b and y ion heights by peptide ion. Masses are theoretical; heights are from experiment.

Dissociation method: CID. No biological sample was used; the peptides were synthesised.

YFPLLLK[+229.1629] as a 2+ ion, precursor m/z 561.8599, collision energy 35
311.1390 3.0 (b2), 376.2757 20.0 (y1),
406.7940 100.0 (y5(2+)), 408.1918 3.0 (b3),
480.3282 1.0 (y6(2+)), 489.3598 23.0 (y2),
521.2758 3.0 (b4), 602.4438 6.0 (y3),
634.3599 19.0 (b5), 747.4440 14.0 (b6),
812.5807 12.0 (y5)

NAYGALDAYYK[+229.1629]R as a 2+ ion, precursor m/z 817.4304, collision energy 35
349.1506 8.8 (b3), 406.1721 3.5 (b4),
477.2092 7.0 (b5), 522.7874 10.5 (y6(2+)),
532.3768 12.3 (y2), 579.3295 8.8 (y7(2+)),
590.2933 5.3 (b6), 614.8480 19.3 (y8(2+)),
643.3588 31.6 (y9(2+)), 695.4402 21.1 (y3),
705.3203 12.3 (b7), 724.8904 68.4 (y10(2+)),
730.3746 14.0 (b11(2+)), 760.4089 40.4 (y11(2+)),
776.3574 17.5 (b8), 858.5035 21.1 (y4),
929.5406 100.0 (y5), 939.4207 1.8 (b9),
1044.5675 43.9 (y6), 1157.6516 28.1 (y7),
1228.6887 10.5 (y8), 1285.7102 33.3 (y9),
1448.7736 8.8 (y10), 1459.7419 24.6 (b11)

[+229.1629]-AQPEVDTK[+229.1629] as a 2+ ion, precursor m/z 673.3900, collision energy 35
301.2073 15.0 (b1), 376.2757 10.0 (y1),
429.2659 32.0 (b2), 459.2607 9.0 (y6(2+)),
477.3234 100.0 (y2), 523.2900 1.0 (y7(2+)),
526.3187 1.0 (b3), 592.3503 8.0 (y3),
655.3613 44.0 (b4), 691.4188 7.0 (y4),
754.4297 3.0 (b5), 820.4614 2.0 (y5),
869.4566 50.0 (b6), 917.5141 48.0 (y6),
970.5043 2.0 (b7), 1045.5728 6.0 (y7)

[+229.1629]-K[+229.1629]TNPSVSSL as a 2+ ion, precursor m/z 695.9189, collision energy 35
219.1339 1.0 (y2), 306.1660 1.0 (y3),
405.2344 1.0 (y4), 450.2894 8.0 (b4(2+)),
493.8054 66.0 (b5(2+)), 543.3396 49.0 (b6(2+)),
586.8556 62.0 (b7(2+)), 587.4281 100.0 (b1),
589.3192 18.0 (y6), 630.3716 29.0 (b8(2+)),
703.3621 1.0 (y7), 802.5187 45.0 (b3),
804.4098 5.0 (y8), 986.6035 8.0 (b5),
1085.6719 10.0 (b6), 1172.7040 2.0 (b7)

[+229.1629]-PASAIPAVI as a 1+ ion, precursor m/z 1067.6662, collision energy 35
398.2601 4.0 (b2), 485.2921 13.0 (b3),
556.3292 40.0 (b4), 669.4133 100.0 (b5),
670.4134 3.0 (y7), 766.4661 2.0 (b6),
837.5032 11.0 (b7), 936.5716 35.0 (b8)

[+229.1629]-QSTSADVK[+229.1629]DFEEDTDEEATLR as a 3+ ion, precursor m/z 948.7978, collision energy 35
358.2288 5.0 (b1), 359.6901 5.0 (y6(2+)),
445.2608 5.0 (b2), 460.2878 12.5 (y4),
546.3085 5.0 (b3), 589.3304 12.5 (y5),
633.3405 7.5 (b4), 638.3691 12.5 (b8(2+)),
695.8826 95.0 (b9(2+)), 704.3776 7.5 (b5),
718.3730 42.5 (y6), 727.8177 2.5 (y12(2+)),
769.4167 12.5 (b10(2+)), 819.4046 82.5 (b6),
833.4000 10.0 (y7), 833.9380 50.0 (b11(2+)),
898.4594 37.5 (b12(2+)), 918.4730 27.5 (b7),
934.4476 55.0 (y8), 955.9728 10.0 (b13(2+)),
963.9601 5.0 (y14(2+)), 1006.4966 5.0 (b14(2+)),
1013.4943 100.0 (y15(2+)), 1049.4746 12.5 (y9),
1064.0101 87.5 (b15(2+)), 1071.0078 10.0 (y16(2+)),
1106.5264 5.0 (y17(2+)), 1128.5314 25.0 (b16(2+)),
1150.0424 7.5 (y18(2+)), 1178.5172 15.0 (y10),
1193.0527 17.5 (b17(2+)), 1200.5663 7.5 (y19(2+)),
1228.5713 10.0 (b18(2+)), 1244.0823 32.5 (y20(2+)),
1275.7308 7.5 (b8), 1279.0951 5.0 (b19(2+)),
1307.5597 25.0 (y11), 1335.6372 25.0 (b20(2+)),
1454.6282 42.5 (y12), 1537.8263 5.0 (b10),
1569.6552 7.5 (y13), 1666.8689 2.5 (b11)

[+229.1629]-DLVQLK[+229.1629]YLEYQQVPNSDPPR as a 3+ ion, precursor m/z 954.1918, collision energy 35
345.1971 1.0 (b1), 369.2245 29.0 (y3),
458.2812 1.0 (b2), 557.3496 2.0 (b3),
578.3787 3.0 (b6(2+)), 659.9104 4.0 (b7(2+)),
685.4082 3.0 (b4), 716.4524 4.0 (b8(2+)),
780.9737 7.0 (b9(2+)), 782.3792 12.0 (y7),
798.4922 3.0 (b5), 853.4127 1.0 (y14(2+)),
862.5054 8.0 (b10(2+)), 881.4476 4.0 (y8),
926.5347 27.0 (b11(2+)), 990.5640 25.0 (b12(2+)),
1009.5061 2.0 (y9), 1032.0416 4.0 (y15(2+)),
1040.0981 62.0 (b13(2+)), 1137.5647 1.0 (y10),
1145.6460 1.0 (b15(2+)), 1152.6129 2.0 (y17(2+)),
1155.7501 2.0 (b6), 1189.1620 3.0 (b16(2+)),
1246.6755 100.0 (b17(2+)), 1300.6281 4.0 (y11),
1318.8135 1.0 (b7), 1343.7283 1.0 (b19(2+)),
1429.6707 2.0 (y12), 1431.8976 2.0 (b8),
1560.9402 2.0 (b9), 1724.0035 2.0 (b10),
1852.0620 1.0 (b11), 1980.1206 1.0 (b12)

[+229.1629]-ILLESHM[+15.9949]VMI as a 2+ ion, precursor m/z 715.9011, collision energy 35
343.2543 2.0 (b1), 456.3383 1.0 (b2),
461.7816 13.0 (b6(2+)), 509.2462 1.0 (y4),
535.2993 64.0 (b7(2+)), 569.4224 2.0 (b3),
584.8335 100.0 (b8(2+)), 646.3051 1.0 (y5),
650.3538 48.0 (b9(2+)), 698.4650 12.0 (b4),
733.3372 3.0 (y6), 785.4970 5.0 (b5),
922.5559 6.0 (b6), 1069.5913 1.0 (b7),
1088.5479 1.0 (y9)

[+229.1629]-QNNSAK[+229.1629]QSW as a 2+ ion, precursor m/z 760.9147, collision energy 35
358.2288 17.0 (b1), 472.2717 14.0 (b2),
525.2825 2.0 (y7(2+)), 551.3245 58.0 (b6(2+)),
586.3146 27.0 (b3), 615.3538 100.0 (b7(2+)),
658.8698 68.0 (b8(2+)), 673.3467 19.0 (b4),
744.3838 40.0 (b5), 777.4457 17.0 (y4),
848.4828 16.0 (y5), 935.5148 20.0 (y6),
1049.5577 15.0 (y7), 1101.6417 6.0 (b6),
1163.6007 34.0 (y8), 1229.7002 2.0 (b7)

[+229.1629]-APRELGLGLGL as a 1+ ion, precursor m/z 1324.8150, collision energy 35
398.2601 1.0 (b2), 554.3612 17.0 (b3),
642.4185 1.0 (y7), 683.4038 24.0 (b4),
796.4879 12.0 (b5), 853.5093 14.0 (b6),
927.5622 5.0 (y9), 966.5934 16.0 (b7),
1023.6149 18.0 (b8), 1024.6150 100.0 (y10),
1136.6989 18.0 (b9), 1193.7203 53.0 (b10)

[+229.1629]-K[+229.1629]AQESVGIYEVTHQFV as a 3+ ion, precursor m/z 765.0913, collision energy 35
265.6397 4.3 (y4(2+)), 393.2133 8.7 (y3),
458.2868 8.7 (b4(2+)), 501.8029 21.7 (b5(2+)),
530.2722 13.0 (y4), 551.3370 17.4 (b6(2+)),
568.2928 4.3 (y9(2+)), 579.8478 26.1 (b7(2+)),
587.4281 8.7 (b1), 631.3198 13.0 (y5),
636.3898 60.9 (b8(2+)), 658.4652 4.3 (b2),
717.9215 39.1 (b9(2+)), 730.3882 13.0 (y6),
754.3750 4.3 (y13(2+)), 782.4427 100.0 (b10(2+)),
818.4043 4.3 (y14(2+)), 831.9770 86.9 (b11(2+)),
882.5009 47.8 (b12(2+)), 915.5664 4.3 (b4),
951.0303 17.4 (b13(2+)), 1002.5984 4.3 (b5),
1015.0596 4.3 (b14(2+)), 1022.4942 8.7 (y8),
1088.5938 8.7 (b15(2+)), 1192.5997 4.3 (y10)

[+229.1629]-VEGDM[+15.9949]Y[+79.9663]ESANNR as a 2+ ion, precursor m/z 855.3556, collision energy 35
289.1619 4.0 (y2), 329.2386 16.0 (b1),
403.2048 8.0 (y3), 458.2812 45.0 (b2),
474.2419 7.0 (y4), 515.3027 6.0 (b3),
561.2739 36.0 (y5), 630.3297 100.0 (b4),
690.3165 4.0 (y6), 691.2399 2.0 (y11(2+)),
777.3651 7.0 (b5), 933.3462 5.0 (y7),
1020.3947 5.0 (b6), 1080.3816 43.0 (y8),
1149.4373 25.0 (b7), 1195.4086 4.0 (y9),
1236.4694 4.0 (b8), 1252.4301 27.0 (y10),
1307.5065 6.0 (b9), 1381.4727 6.0 (y11),
1421.5493 6.0 (b10), 1535.5923 6.0 (b11)

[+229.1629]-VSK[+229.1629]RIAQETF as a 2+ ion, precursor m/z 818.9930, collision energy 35
329.2386 7.1 (b1), 416.2707 3.0 (b2),
521.8605 6.1 (b5(2+)), 557.3790 13.1 (b6(2+)),
611.3613 1.0 (y8(2+)), 621.4083 33.3 (b7(2+)),
654.8773 13.1 (y9(2+)), 685.9296 100.0 (b8(2+)),
708.3563 2.0 (y6), 736.4535 56.5 (b9(2+)),
773.5286 6.1 (b3), 864.4574 5.1 (y7),
929.6296 3.0 (b4), 1042.7137 1.0 (b5),
1113.7509 4.0 (b6), 1221.7153 3.0 (y8),
1308.7473 13.1 (y9)